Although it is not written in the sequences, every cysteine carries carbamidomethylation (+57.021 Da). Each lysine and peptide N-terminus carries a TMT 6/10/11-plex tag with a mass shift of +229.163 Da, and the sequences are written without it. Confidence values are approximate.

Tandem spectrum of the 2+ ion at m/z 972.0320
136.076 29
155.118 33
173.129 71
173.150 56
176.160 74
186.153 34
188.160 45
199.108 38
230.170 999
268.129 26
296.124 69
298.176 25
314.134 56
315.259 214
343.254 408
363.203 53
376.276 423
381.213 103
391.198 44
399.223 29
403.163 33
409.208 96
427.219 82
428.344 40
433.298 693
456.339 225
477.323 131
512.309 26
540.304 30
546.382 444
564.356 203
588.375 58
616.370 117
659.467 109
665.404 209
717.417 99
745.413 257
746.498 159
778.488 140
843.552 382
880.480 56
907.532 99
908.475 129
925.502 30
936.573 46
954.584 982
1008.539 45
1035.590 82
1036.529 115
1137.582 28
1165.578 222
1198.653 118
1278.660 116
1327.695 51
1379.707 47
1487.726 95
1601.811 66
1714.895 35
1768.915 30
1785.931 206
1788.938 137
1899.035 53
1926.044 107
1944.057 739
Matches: {"LLCEYQELTSTK": 0.99}
Precursor mass error: +0.4 ppm
From protein: Keratin, type II cytoskeletal 78 (KRT78, Q8N1N4)
Taxon: Homo sapiens
Residues whose order the peaks leave open: none
Explained peaks: 376.276: y1, 477.323: y2, 564.356: y3, 665.404: y4, 778.488: y5, 907.532: y6, 1035.590: y7, 1198.653: y8, 1327.695: y9, 1487.726: y10, 343.254: b1, 456.339: b2, 616.370: b3, 745.413: b4, 908.475: b5, 1036.529: b6, 1165.578: b7, 1278.660: b8, 1379.707: b9, 315.259: a1, 428.344: a2, 588.375: a3, 717.417: a4, 880.480: a5, 1008.539: a6, 1137.582: a7, 403.163: LCE internal, 136.076: imm(Y), 230.170: intact tag

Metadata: The sample analysed here came from Homo sapiens. Sample conditions: material: esophageal biopsy; multiplexed: Barrett's esophagus, paired adjacent normal and non-Barrett's control biopsies. The protease used was trypsin. MS instrument: Q Exactive HF-X. Multiply charged fragments may be listed at their singly charged m/z, since the data were charge-deconvoluted.